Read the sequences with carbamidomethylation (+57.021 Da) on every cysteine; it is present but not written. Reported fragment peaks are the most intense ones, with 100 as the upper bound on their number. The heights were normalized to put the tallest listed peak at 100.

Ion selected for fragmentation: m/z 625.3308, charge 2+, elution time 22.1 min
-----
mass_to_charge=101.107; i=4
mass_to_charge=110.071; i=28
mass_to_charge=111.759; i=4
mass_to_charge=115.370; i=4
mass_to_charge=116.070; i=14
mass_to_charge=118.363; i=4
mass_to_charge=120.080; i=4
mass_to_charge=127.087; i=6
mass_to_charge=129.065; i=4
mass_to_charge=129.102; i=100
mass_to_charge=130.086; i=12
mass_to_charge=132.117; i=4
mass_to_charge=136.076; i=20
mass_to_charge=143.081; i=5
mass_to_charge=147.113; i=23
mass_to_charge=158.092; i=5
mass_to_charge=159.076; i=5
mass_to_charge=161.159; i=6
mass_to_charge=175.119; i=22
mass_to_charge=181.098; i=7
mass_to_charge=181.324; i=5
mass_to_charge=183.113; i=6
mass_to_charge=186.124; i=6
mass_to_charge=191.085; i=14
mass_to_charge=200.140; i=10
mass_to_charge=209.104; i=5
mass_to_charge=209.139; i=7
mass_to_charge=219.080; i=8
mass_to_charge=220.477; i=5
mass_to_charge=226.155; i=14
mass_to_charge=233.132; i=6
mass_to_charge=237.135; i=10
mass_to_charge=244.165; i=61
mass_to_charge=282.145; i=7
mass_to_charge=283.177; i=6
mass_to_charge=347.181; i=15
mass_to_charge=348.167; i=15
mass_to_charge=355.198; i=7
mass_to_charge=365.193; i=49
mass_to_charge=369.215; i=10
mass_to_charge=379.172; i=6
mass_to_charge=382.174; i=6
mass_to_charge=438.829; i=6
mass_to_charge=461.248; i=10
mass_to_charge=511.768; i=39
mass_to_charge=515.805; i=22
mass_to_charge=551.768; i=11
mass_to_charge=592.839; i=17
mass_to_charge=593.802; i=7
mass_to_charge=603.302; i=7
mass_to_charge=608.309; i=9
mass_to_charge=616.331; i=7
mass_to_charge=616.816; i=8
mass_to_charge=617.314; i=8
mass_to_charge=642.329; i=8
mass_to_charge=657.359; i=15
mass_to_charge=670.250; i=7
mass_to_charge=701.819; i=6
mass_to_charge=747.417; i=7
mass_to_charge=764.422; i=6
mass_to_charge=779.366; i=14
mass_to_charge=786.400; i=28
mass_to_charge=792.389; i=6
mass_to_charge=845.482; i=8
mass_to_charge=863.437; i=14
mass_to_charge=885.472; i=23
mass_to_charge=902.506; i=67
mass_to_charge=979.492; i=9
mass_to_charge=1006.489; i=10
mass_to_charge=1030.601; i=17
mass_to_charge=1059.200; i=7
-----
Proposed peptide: LNHVEGAAAE[Methyl]PK, good, 90%
Modifications: methylation on E10; Chemical formula: C54H88N16O18; Monoisotopic mass: 1248.6462 Da; Precursor mass error: +0.6 ppm; Explained intensity: 52%; Bond coverage: 8 of 11; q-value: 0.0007; Observed mass: 1248.647 Da
Peak identities:
imm. K	101.107
imm. H	110.071
y1-H2O	129.102
y1-NH3	130.086
y1	147.113
a2	200.140
y2-H2O	226.155
y2	244.165
b3-H2O	347.181
b3-NH3	348.167
b3	365.193
y3-H2O	369.215
y10(2+)	511.768
prec-H2O(2+)	616.331
prec-NH3(2+)	616.816
prec-NH3(2+) iso1	617.314
y7	657.359
y8	786.400
b8	792.389
b9	863.437
y9	885.472
b10	1006.489

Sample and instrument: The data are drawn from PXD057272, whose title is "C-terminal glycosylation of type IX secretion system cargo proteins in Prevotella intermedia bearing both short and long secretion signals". Source species: Prevotella intermedia ATCC 25611 = DSM 20706. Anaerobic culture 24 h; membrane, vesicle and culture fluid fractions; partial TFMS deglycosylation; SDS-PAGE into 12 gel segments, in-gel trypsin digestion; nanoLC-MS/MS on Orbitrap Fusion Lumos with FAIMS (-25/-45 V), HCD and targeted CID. Sample conditions: strain: ATCC 25611; medium: brain-heart infusion and tryptic soy broth with hemin, vitamin K and cysteine; time: 24 h growth. The peptides come from proteins digested with trypsin. The instrument used was Orbitrap Fusion Lumos.